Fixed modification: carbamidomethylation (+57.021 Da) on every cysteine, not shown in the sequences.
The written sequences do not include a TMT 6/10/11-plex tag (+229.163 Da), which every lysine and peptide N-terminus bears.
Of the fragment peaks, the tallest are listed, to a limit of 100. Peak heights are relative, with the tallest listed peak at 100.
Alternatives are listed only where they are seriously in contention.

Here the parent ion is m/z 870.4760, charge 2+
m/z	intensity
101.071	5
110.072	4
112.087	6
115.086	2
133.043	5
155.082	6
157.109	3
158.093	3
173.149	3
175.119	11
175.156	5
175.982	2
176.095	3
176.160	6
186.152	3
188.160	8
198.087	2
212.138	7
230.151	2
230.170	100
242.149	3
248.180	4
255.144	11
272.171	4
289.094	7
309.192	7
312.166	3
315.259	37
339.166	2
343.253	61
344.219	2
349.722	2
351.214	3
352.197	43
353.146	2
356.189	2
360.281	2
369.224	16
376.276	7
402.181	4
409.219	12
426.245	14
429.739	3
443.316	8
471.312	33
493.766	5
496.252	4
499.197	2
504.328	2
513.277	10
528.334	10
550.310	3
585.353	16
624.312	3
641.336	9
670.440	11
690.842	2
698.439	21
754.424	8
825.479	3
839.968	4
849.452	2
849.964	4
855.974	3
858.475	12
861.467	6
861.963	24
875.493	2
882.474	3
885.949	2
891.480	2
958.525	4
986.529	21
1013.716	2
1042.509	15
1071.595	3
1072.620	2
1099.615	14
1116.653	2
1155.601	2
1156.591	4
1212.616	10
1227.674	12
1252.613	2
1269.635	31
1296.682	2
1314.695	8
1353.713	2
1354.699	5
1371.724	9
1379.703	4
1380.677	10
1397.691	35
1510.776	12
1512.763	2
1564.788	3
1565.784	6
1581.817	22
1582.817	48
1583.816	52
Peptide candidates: {"LQGGICQLQSGPPR": "firm"}
Modifications: only the fixed ones
Molecular formula: C71[13C]4H127N22[15N]O22S
Monoisotopic mass: 1738.9351 Da
Mass error: +1.3 ppm
Bond coverage: 13 of 13
Protein match: C-type mannose receptor 2 (MRC2, A0A8V0ZTV9)
Taxon: Gallus gallus
What each peak is: 175.12 is y1, 272.17 is y2, 369.22 is y3, 426.25 is y4, 513.28 is y5, 641.34 is y6, 754.42 is y7, 882.47 is y8, 1042.51 is y9, 1155.60 is y10, 1212.62 is y11, 1269.64 is y12, 1397.69 is y13, 343.25 is b1, 471.31 is b2, 528.33 is b3, 585.35 is b4, 698.44 is b5, 858.48 is b6, 986.53 is b7, 1099.62 is b8, 1227.67 is b9, 1314.70 is b10, 1371.72 is b11, 157.11 is y1-H2O, 158.09 is y1-NH3, 255.14 is y2-NH3, 351.21 is y3-H2O, 352.20 is y3-NH3, 409.22 is y4-NH3, 496.25 is y5-NH3, 624.31 is y6-NH3, 1252.61 is y12-NH3, 1380.68 is y13-NH3, 690.84 is y13-NH3²⁺, 1296.68 is b10-H2O, 1353.71 is b11-H2O, 1354.70 is b11-NH3, 315.26 is a1, 443.32 is a2, 670.44 is a5, 861.47 is precursor-H2O²⁺, 861.96 is precursor-NH3²⁺, 155.08 is internal GP, 242.15 is internal QL, 289.09 is internal CQ, 339.17 is internal SGPP, 402.18 is internal ICQ, 101.07 is immonium Q, 112.09 is immonium R-NH3, 133.04 is immonium C(cam), 230.17 is whole tag

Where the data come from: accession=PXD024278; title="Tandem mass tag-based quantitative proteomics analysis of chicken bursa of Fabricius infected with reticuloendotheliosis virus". Biological source: Gallus gallus. Conditions of this sample: strain: specific-pathogen-free chicken; material: bursa of Fabricius; fraction: 5. Cleaved with trypsin. Tandem mass spectra were obtained on Q Exactive Plus by means of HCD fragmentation.